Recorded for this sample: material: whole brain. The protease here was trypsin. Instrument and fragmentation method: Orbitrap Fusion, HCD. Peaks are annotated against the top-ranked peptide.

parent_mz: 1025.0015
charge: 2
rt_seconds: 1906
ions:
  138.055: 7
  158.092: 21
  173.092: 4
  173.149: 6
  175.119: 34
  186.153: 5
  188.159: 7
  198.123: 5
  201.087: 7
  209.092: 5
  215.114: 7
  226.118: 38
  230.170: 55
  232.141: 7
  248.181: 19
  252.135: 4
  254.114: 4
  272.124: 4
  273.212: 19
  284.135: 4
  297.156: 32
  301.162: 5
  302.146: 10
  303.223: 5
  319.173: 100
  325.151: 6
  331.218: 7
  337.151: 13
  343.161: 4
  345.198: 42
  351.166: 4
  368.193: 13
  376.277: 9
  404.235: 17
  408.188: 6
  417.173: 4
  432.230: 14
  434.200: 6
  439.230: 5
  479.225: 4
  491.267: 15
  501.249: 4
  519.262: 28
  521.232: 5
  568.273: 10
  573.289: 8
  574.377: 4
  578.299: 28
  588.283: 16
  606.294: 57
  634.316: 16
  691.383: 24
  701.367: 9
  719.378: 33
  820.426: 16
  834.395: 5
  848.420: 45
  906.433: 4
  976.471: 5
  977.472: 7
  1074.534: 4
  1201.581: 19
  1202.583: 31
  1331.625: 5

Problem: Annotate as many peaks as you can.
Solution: 158.092 is y1-NH3+, 173.092 is internal AE-CO, 175.119 is y1+, 198.123 is internal PQ-CO, 201.087 is internal AE, 215.114 is y2-NH3+, 226.118 is internal PQ, 230.170 is cleaved tag, 232.141 is y2+, 254.114 is internal AAE-H2O, 272.124 is internal AAE, 297.156 is internal PQA, 301.162 is y3-H2O+, 302.146 is y3-NH3+, 319.173 is y3+, 343.161 is internal AAAE, 345.198 is b1+, 368.193 is internal PQAA, 404.235 is a2+, 417.173 is y4-NH3+, 432.230 is b2+, 434.200 is y4+, 439.230 is internal PQAAA, 491.267 is a3+, 501.249 is b3-H2O+, 519.262 is b3+, 521.232 is y5+, 568.273 is internal PQAAAE, 578.299 is a4+, 588.283 is b4-H2O+, 606.294 is b4+, 634.316 is y6+, 691.383 is a5+, 701.367 is b5-H2O+, 719.378 is b5+, 820.426 is a6+, 834.395 is y8+, 848.420 is b6+, 976.471 is y10+, 1201.581 is y12+

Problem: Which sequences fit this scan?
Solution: [TMT6plex]-DSSSLEPQAAAELSDSGR (prob. 99%)

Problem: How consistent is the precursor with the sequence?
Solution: Theoretical m/z = 1025.0003, thus error = +1.1 ppm.